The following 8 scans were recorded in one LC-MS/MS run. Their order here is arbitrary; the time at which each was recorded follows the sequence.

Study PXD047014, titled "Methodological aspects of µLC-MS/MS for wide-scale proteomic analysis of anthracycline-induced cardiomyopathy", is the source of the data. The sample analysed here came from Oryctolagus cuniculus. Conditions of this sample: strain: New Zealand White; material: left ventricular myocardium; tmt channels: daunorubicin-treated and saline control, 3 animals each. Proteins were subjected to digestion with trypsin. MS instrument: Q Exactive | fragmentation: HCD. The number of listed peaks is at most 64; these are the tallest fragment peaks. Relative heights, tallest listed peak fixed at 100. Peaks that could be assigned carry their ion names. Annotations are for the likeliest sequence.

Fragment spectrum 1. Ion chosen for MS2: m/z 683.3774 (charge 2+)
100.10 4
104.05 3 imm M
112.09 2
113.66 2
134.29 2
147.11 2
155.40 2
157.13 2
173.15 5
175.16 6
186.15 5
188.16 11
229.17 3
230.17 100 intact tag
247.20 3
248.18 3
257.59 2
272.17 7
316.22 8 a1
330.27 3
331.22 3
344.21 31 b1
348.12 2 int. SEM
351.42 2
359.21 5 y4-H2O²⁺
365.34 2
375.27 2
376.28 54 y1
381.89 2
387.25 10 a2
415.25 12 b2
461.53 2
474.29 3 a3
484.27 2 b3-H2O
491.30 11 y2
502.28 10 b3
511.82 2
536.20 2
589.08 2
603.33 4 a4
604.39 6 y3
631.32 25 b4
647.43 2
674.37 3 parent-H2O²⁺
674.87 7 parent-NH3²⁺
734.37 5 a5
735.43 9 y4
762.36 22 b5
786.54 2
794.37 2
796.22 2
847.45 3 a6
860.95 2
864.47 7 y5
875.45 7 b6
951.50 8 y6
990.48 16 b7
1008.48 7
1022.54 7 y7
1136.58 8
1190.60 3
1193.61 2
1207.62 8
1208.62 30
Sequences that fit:
1. (+229.16)-NASEMIDK(+229.16) (99%)
Retention time: 119.6 min

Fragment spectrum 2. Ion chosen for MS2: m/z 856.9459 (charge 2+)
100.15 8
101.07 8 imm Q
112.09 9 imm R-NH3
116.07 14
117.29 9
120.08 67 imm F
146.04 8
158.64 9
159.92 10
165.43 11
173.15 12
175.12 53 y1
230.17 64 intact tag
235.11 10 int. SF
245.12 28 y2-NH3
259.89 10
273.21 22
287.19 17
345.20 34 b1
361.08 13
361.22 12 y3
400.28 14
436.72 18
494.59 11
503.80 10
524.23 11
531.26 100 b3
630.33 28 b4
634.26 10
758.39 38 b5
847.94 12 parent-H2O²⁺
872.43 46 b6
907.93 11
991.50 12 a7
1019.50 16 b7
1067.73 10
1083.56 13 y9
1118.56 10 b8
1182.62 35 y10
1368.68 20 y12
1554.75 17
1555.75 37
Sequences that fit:
1. (+229.16)-DADVQNFVSFVSR (99%)
Retention time: 199.2 min

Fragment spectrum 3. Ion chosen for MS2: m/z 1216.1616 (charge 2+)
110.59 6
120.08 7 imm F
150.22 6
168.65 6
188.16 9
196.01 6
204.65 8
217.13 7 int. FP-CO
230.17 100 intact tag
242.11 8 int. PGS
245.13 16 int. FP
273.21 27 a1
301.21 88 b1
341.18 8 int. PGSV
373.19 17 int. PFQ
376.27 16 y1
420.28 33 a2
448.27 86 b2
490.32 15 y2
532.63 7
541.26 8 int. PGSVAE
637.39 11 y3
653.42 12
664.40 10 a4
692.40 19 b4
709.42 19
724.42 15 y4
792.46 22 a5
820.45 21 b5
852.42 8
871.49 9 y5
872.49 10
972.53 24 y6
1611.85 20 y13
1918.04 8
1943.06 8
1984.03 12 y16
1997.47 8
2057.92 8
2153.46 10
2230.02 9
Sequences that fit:
1. (+229.16)-AFPFQPGSVAEVTFSFNK(+229.16) (99%)
Retention time: 244.3 min

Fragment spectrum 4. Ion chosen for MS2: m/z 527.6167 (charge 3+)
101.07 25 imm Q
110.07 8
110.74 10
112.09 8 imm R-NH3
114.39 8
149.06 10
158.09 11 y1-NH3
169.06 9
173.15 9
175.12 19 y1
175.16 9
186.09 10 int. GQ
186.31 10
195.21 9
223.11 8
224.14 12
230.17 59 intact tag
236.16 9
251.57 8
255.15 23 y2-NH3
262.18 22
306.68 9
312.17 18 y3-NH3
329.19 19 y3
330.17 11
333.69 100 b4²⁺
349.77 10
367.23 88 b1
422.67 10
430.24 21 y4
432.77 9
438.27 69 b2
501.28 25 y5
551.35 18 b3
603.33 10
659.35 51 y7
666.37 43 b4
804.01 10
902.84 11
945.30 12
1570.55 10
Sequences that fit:
1. (+229.16)-HALDAGQGTATGPR (99%)
Retention time: 71.1 min

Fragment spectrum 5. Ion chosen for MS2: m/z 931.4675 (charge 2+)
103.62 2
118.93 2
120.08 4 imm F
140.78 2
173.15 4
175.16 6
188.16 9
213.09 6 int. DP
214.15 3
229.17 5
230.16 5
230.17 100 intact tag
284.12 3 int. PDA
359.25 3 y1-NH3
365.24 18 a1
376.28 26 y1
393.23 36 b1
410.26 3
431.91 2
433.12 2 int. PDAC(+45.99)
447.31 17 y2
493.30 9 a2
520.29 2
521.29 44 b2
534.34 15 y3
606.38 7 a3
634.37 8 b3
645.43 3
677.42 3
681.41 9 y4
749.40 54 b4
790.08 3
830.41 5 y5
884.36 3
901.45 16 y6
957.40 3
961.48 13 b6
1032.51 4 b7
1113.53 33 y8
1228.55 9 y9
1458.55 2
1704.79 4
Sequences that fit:
1. (+229.16)-YQIDPDAC(+45.99)FSAK(+229.16) (99%)
Retention time: 204.2 min

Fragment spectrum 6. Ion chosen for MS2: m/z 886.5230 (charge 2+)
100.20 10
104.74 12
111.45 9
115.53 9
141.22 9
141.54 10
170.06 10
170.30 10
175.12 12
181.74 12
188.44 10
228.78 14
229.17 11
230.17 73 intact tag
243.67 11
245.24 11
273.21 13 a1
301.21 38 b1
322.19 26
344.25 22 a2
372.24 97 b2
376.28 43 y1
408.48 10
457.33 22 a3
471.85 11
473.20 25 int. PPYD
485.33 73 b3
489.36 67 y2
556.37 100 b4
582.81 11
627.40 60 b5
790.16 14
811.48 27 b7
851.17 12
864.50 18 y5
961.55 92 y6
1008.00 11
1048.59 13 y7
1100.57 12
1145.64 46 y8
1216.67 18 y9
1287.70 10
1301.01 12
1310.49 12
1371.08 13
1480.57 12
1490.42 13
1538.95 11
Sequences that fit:
1. (+229.16)-AAIAAPSPPYDIK(+229.16) (99%)
Retention time: 176.6 min

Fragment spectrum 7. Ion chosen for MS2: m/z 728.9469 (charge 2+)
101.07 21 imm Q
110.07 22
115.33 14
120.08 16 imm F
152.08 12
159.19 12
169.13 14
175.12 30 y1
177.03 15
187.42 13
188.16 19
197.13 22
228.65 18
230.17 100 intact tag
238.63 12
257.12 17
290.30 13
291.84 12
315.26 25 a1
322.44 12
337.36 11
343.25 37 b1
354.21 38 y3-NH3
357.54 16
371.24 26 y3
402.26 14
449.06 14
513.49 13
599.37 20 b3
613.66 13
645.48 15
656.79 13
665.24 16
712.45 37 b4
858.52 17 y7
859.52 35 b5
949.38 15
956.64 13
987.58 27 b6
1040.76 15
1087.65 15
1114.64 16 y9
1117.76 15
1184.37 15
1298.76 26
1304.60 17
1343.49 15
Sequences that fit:
1. (+229.16)-LQQLFQVPVR (99%)
Retention time: 212.6 min

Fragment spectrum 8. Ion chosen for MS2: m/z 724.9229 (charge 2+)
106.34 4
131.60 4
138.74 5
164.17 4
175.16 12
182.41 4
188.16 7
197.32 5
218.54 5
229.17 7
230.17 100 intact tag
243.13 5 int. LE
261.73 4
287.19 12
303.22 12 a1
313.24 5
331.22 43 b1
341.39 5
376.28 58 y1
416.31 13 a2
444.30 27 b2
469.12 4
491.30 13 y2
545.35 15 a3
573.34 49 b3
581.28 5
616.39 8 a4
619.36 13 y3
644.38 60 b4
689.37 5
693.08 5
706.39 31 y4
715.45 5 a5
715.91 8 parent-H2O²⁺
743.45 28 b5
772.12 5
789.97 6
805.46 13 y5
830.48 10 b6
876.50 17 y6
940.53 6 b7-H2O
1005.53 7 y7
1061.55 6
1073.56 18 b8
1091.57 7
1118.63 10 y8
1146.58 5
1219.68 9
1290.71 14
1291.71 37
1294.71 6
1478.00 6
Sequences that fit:
1. (+229.16)-TLEAVSQDK(+229.16) (99%)
Retention time: 122.5 min